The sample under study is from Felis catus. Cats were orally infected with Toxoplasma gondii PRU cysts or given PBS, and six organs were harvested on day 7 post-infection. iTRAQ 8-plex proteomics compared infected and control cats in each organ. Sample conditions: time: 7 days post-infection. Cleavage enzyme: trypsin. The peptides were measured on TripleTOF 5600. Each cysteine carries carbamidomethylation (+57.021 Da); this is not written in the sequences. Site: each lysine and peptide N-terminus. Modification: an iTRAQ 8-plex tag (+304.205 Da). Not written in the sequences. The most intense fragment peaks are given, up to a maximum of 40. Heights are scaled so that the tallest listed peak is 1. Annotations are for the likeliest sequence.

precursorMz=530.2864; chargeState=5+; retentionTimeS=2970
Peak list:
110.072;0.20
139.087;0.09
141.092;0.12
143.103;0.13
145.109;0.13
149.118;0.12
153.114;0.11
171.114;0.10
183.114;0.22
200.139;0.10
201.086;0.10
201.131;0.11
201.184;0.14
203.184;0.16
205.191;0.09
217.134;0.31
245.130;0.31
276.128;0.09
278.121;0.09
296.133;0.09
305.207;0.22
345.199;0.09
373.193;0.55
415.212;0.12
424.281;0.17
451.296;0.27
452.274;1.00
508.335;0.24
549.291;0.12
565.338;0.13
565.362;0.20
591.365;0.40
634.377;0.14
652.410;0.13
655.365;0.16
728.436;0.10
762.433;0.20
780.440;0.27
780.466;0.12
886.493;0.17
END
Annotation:
y2 +GK	508.335
y3 +M[Oxidation]	655.365
y7(2+)	549.291
b1 +F	452.274
b2 +L	565.362
b3 +S	652.410
b4 +Q	780.466
y4-64	728.436
b3-18	634.377
b4-18	762.433
a1	424.281
internal TGH-18	278.121
internal TGH	296.133
Imm-H	110.072
Match: FLSQPFQVAEVFTGHM[Oxidation]GK 90%
Calculated mass: 2646.4090 Da
Precursor mass error: -5.0 ppm
Bonds covered: 7 of 17